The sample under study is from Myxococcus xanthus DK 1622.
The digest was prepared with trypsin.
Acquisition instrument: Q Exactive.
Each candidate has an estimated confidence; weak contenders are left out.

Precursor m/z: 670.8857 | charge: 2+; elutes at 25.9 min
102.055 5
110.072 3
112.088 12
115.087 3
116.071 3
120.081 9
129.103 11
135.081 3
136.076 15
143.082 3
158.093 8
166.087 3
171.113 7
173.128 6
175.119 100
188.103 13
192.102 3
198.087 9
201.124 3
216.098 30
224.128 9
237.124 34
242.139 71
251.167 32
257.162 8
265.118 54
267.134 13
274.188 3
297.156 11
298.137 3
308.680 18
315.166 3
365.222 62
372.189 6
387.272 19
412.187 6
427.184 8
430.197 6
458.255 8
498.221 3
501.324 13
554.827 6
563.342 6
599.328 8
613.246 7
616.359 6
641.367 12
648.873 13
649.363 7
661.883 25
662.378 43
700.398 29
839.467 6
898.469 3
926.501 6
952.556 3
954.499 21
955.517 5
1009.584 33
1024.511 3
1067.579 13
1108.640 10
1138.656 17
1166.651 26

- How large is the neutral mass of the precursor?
  By the relation M = (m/z − 1.00728) × 2, M is 1339.757 Da.

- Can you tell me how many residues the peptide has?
  The peptide has 12 residues.

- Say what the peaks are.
  y1 (175.119), y2 (274.188), y3 (387.272), y6 (700.398), y10++ (563.342), b2 (216.098), b3 (315.166), b4 (372.189), b6 (641.367), b9 (954.499), b10 (1067.579), b11 (1166.651), y1-NH3 (158.093), y2-NH3 (257.162), y7-NH3 (839.467), y8-NH3 (952.556), y9-NH3 (1009.584), y10-NH3 (1108.640), y10-NH3++ (554.827), b2-H2O (198.087), b3-H2O (297.156), b3-NH3 (298.137), a2 (188.103), a9 (926.501), a11 (1138.656), precursor-H2O++ (661.883), precursor-NH3++ (662.378), int GL (171.113), int TV-CO (173.128), int TV (201.124), imm(E) (102.055), imm(R-NH3) (112.088)

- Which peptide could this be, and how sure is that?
  NTVGLRPSELVR
Conf.: firm

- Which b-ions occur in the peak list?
  b2, b3, b4, b6, b9, b10 and b11.